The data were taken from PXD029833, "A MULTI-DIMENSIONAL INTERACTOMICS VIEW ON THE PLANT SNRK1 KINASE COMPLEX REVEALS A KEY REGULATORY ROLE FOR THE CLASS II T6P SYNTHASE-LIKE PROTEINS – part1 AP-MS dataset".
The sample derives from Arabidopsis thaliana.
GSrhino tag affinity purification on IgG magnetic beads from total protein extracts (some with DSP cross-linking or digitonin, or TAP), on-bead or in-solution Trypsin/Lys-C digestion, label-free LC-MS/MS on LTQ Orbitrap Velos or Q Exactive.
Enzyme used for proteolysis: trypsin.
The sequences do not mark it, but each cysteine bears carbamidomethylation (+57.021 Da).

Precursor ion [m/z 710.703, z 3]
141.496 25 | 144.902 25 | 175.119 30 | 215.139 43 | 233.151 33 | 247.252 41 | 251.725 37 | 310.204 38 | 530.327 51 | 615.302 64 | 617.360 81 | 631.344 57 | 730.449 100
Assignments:
  175.12 y1+
  530.33 y4+
  617.36 y5+
  730.45 y6+
  631.34 b5+
First choice: KLPEYPAEEDEVLSLLER (confidence 90%)
PTMs: none
Intensity explained: 51%
Backbone bonds with an ion: 5 of 17
Observed mass: 2129.087 Da
Stretches of unproven order: K1-Y5, P6-V12, L15-E17